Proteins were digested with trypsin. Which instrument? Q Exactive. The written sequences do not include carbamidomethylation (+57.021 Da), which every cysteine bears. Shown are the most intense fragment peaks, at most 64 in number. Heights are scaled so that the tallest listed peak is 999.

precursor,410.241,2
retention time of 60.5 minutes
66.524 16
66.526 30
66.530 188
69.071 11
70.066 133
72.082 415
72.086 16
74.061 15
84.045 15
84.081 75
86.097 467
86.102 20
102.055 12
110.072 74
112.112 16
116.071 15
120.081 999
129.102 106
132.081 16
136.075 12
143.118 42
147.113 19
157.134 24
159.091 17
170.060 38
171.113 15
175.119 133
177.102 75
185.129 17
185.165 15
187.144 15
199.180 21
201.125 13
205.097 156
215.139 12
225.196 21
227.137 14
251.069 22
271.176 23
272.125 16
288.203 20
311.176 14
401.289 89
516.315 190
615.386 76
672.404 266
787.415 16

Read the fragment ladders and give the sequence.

The neutral mass of the precursor (m/z 410.241, 2+) is 818.467 Da.

y series, C-terminal residue first, counted from water plus a proton (19.018):
y1 175.119: +156.101 = R
y2 288.203: +113.084 = L/I
y3 401.289: +113.086 = L/I
y4 516.315: +115.026 = D
y5 615.386: +99.071 = V
y6 672.404: +57.018 = G
Delta mass, final y ion to intact peptide (MH+): 147.07 = F

The match is the peptide FGVDIIR. Its calculated mass is 818.465 Da. Note that the steps do not separate L from I.

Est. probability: 99%
Assigned peaks: 72.08 [imm(V)] | 86.10 [imm(L/I)] | 120.08 [imm(F)] | 175.12 [y1] | 177.10 [a2] | 205.10 [b2] | 271.18 [y2-NH3] | 272.13 [internal GVD] | 288.20 [y2] | 401.29 [y3] | 516.32 [y4] | 615.39 [y5] | 672.40 [y6]